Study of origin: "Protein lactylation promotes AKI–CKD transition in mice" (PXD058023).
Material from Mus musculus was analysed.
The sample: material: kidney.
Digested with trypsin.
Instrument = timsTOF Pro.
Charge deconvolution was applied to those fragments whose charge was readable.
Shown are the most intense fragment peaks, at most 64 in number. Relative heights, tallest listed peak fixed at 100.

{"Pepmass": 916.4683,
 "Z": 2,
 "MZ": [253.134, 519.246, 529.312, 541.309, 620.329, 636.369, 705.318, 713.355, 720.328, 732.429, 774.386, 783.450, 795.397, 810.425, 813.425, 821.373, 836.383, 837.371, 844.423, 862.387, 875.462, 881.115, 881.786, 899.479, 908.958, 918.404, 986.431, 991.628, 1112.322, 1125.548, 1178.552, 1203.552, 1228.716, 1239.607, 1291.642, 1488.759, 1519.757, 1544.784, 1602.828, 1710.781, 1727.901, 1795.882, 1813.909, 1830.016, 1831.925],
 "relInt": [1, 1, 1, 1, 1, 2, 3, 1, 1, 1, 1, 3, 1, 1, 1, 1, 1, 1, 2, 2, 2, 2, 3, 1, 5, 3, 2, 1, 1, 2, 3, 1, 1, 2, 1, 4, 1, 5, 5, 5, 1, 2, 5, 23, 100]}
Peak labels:
y4	519.246
y5	705.318
y8	1178.552
y9	1291.642
y12	1544.784
y13-H2O^2	813.425
b7-H2O	636.369
parent	1831.925
Hits:
1) TSVGPVIQK(hib)MWDQEK [long shot]
Measured neutral mass: 1830.922 Da